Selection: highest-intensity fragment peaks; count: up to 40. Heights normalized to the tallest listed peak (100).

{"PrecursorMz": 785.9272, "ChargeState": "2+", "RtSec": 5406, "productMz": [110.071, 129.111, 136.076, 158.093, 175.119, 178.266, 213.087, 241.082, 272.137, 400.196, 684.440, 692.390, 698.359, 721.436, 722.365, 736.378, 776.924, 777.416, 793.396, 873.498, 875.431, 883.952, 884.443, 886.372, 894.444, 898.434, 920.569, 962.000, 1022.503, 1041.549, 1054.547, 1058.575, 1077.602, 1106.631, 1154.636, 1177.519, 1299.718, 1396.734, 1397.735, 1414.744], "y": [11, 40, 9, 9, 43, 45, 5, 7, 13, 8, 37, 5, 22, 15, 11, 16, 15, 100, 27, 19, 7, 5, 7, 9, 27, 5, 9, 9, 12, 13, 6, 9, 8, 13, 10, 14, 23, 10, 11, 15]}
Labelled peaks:
175.119  y1 +R
873.498  y8
1058.575  y10 +GQ
1299.718  y13 +GAL
1414.744  y14 +D
272.137  b2 +RD
400.196  b4 +GA
698.359  b7 +LGQ
1041.549  b10 +PVF
1154.636  b11 +I
1396.734  b14 +NAG
158.093  y1-17
776.924  parent-18^2
777.416  parent-17^2
1397.735  b14 13C
Top candidate: RDGALGQPVFINAGR (99%)
Formula: C68H111N23O20
Calculated mass: 1569.8376 Da
Bond coverage: 8 of 14
Source protein: Probable hydroxyacid dehydrogenase protein (RHE_CH00179, Q2KDT2)
Residues: 220-234
Species: Rhizobium etli
Residues the ladder does not order: G3-A4, G6-Q7, P8-F10, N12-G14

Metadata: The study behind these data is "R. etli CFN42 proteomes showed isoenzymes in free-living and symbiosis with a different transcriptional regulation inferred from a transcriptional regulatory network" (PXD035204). The sample is from Rhizobium etli CFN 42. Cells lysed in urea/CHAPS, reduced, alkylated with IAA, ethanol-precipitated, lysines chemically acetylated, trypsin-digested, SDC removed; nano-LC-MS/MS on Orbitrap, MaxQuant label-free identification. Conditions of this sample: strain: CFN42; material: free-living cells; setting: free-living culture; time: 6 h growth; medium: minimal medium with ammonium chloride and succinate. Enzyme used for proteolysis: trypsin. The instrument in this experiment was LTQ; ions were fragmented by HCD.